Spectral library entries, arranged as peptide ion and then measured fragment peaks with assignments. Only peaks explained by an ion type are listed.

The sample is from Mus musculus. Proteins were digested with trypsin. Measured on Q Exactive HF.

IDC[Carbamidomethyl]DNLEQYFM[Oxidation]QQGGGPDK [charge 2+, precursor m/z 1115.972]
390.107: 41 [int C[Carbamidomethyl]DN]
416.213: 34 [y4]
473.237: 29 [y5]
503.196: 26 [int C[Carbamidomethyl]DNL]
530.258: 100 [y6]
601.190: 36 [b5-NH3]
618.218: 66 [b5]
731.305: 28 [b6]
786.376: 26 [y8]
933.402: 36 [y9]
1016.480: 39 [y10-CH4SO]
1080.479: 50 [y10]
1179.547: 40 [y11-CH4SO]
1243.536: 50 [y11]
1371.607: 29 [y12]
Confidence: 99%